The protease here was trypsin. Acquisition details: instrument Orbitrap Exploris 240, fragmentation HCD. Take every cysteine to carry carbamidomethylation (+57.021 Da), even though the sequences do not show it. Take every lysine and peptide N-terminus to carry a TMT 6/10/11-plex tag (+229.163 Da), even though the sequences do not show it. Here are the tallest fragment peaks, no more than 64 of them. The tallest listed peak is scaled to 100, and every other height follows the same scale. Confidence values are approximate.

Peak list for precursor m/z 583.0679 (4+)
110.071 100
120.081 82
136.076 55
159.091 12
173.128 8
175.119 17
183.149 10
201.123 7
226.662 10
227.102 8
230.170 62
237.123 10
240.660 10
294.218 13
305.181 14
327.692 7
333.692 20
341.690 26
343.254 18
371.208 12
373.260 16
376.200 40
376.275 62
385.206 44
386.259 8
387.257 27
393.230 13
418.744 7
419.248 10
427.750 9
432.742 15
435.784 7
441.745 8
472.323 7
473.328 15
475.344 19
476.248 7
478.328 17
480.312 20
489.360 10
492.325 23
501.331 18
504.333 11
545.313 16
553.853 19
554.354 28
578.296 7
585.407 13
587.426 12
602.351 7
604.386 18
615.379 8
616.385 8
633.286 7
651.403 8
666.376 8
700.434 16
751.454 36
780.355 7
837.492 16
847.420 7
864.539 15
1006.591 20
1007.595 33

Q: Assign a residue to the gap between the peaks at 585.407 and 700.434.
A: A residue mass of 115.027, that of aspartate (D), matches the observed gap of 115.027.

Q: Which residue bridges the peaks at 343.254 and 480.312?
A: The residue mass of histidine (H) is 137.059, which matches the gap of 137.058.

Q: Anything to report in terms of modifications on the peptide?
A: The answer is no.

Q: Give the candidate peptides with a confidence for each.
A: LHEGFSSITYQHDLALLR [99%]

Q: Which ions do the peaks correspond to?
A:
y1 175.119
y4 472.323
y5 585.407
y6 700.434
y7 837.492
y7²⁺ 419.248
b1 343.254
b2 480.312
b2²⁺ 240.660
b3²⁺ 305.181
b4 666.376
b4²⁺ 333.692
Imm-H 110.071
Imm-F 120.081
Imm-Y 136.076
whole tag 230.170

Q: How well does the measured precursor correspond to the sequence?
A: Theoretical m/z = 583.0680, thus error = -0.2 ppm.

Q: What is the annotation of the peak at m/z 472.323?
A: mz=472.323; ion=y4; description=the last 4 residues (ALLR), charge 1+